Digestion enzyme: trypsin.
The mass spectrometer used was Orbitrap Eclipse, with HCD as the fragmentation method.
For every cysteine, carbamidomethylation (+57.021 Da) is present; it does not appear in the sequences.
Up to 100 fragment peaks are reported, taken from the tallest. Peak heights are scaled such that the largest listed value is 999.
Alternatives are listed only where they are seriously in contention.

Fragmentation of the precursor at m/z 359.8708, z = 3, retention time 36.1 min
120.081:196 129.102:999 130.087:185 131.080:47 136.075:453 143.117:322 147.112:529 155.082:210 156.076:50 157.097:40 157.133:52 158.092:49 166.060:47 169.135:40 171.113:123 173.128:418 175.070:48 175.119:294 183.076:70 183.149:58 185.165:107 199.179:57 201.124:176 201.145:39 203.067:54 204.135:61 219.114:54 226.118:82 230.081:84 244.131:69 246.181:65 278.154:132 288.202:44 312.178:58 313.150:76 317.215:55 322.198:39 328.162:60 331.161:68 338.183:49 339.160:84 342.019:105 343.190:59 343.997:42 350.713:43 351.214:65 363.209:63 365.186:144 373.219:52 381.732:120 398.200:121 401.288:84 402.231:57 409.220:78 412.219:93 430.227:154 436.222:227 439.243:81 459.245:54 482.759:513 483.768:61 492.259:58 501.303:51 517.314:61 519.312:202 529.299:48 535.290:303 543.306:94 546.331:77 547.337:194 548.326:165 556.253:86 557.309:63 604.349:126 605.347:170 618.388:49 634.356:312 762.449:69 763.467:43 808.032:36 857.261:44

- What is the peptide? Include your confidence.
  LSDKVVASMK
How sure: very strong
Also possible: none

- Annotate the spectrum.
  129.102 (y1-H2O); 130.087 (y1-NH3); 147.112 (y1); 173.128 (a2); 201.124 (b2); 278.154 (y2); 313.150 (int(SDK-H2O)); 331.161 (int(SDK)); 365.186 (y3); 373.219 (y7-NH3(2+)); 381.732 (y7(2+)); 430.227 (int(SDKV)); 436.222 (y4); 439.243 (y8(2+)); 482.759 (y9(2+)); 535.290 (y5); 543.306 (b5); 634.356 (y6); 762.449 (y7)

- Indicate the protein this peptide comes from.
  Nucleoprotein TPR (Tpr, A0A8C2MUJ2), residues 1236 to 1245 (not unique: other genes encoding it, 1).

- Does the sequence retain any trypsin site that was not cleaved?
  1: after K4.